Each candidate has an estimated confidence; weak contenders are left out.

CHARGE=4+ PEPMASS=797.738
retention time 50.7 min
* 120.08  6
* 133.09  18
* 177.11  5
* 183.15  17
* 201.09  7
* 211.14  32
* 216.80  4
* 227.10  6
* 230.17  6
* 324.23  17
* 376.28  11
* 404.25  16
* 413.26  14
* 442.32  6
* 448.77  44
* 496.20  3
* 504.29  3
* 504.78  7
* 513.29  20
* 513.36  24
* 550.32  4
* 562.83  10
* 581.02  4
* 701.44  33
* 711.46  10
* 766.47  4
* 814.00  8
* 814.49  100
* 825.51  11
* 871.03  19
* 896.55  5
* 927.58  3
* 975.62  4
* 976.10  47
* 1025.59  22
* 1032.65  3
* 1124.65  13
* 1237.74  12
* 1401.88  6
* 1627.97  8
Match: [TMT6plex]-VIAPTNAEVLPILPEPESLELK[TMT6plex]K[TMT6plex], very high
Modifications: a TMT 6/10/11-plex tag on the N-terminus, a TMT 6/10/11-plex tag on K22 and a TMT 6/10/11-plex tag on K23; Chemical formula: C139[13C]12H254N29[15N]3O41; Theoretical neutral mass: 3186.9088 Da; Backbone bonds with an ion: 13 of 22; From protein: MAP kinase-activating death domain protein (Madd, O08873); Position in protein: 403-425; Taxon: Rattus norvegicus; Measured neutral mass: 3186.923 Da; Residues the ladder does not order: V1-I2, P4-T5, P14-E15, P16-K22
Matched peaks:
y10++	814.49
y13++	976.10
y8++	701.44
int LP	211.14
b3+	513.36
b8+	1025.59
y11++	871.03
int LP-CO	183.15
int LPI	324.23
b9+	1124.65
b10+	1237.74
y1+	376.28
b6+	825.51
b5+	711.46
y10+	1627.97
int AE	201.09
y8+	1401.88
int PE	227.10
b2+	442.32
whole tag	230.17
b7+	896.55
y11+++	581.02
int PILPE	550.32
y14++	1032.65
y12++	927.58

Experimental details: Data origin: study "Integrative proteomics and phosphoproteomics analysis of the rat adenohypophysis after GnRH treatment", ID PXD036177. The biological material was derived from Rattus norvegicus. The sample: material: adenohypophysis; multiplexed conditions: negative control and GnRH (gonadorelin) treated. Protein digestion was performed with trypsin. The measurements used Q Exactive HF as the mass spectrometer and HCD for fragmentation.